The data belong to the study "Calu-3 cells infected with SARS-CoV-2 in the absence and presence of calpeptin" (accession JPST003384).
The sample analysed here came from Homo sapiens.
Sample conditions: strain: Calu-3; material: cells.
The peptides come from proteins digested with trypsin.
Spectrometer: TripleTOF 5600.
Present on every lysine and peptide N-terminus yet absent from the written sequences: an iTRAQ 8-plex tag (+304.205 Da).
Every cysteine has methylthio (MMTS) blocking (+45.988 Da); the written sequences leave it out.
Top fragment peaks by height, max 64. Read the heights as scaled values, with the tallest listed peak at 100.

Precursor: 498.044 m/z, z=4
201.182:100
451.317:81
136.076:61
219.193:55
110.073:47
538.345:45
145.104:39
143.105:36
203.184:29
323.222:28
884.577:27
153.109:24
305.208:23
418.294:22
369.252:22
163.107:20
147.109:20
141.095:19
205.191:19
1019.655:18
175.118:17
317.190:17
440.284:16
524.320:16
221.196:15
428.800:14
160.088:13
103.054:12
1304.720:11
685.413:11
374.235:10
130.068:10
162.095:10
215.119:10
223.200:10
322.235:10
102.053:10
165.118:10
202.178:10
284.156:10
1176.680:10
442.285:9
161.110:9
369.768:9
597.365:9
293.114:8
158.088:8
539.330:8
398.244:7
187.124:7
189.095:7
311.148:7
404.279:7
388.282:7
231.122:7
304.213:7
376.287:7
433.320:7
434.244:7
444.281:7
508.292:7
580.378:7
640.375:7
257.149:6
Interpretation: KFYEQFSK (prob. 99%)
Chemical formula: C73[13C]21H145N20[15N]3O23
Protein: Heat shock protein HSP 90-alpha (HSP90AA1, P07900)
Species: Homo sapiens
Residues whose order the peaks leave open: none
Assigned peaks:
201.182:100 = ?
451.317:81 = y1
136.076:61 = imm(Y)
219.193:55 = ?
110.073:47 = ?
538.345:45 = y2
145.104:39 = ?
143.105:36 = ?
203.184:29 = ?
323.222:28 = ?
884.577:27 = b2
153.109:24 = ?
305.208:23 = intact tag
418.294:22 = ?
369.252:22 = b1^2+
163.107:20 = ?
147.109:20 = ?
141.095:19 = ?
205.191:19 = ?
1019.655:18 = a3
175.118:17 = ?
317.190:17 = ?
440.284:16 = ?
524.320:16 = b3^2+
221.196:15 = ?
428.800:14 = ?
160.088:13 = ?
103.054:12 = ?
1304.720:11 = b5
685.413:11 = y3
374.235:10 = ?
130.068:10 = ?
162.095:10 = ?
215.119:10 = ?
223.200:10 = ?
322.235:10 = ?
102.053:10 = imm(E)
165.118:10 = ?
202.178:10 = ?
284.156:10 = ?
1176.680:10 = b4
442.285:9 = ?
161.110:9 = ?
369.768:9 = ?
597.365:9 = ?
293.114:8 = ?
158.088:8 = ?
539.330:8 = ?
398.244:7 = ?
187.124:7 = ?
189.095:7 = ?
311.148:7 = ?
404.279:7 = ?
388.282:7 = ?
231.122:7 = ?
304.213:7 = ?
376.287:7 = ?
433.320:7 = ?
434.244:7 = ?
444.281:7 = ?
508.292:7 = ?
580.378:7 = ?
640.375:7 = ?
257.149:6 = ?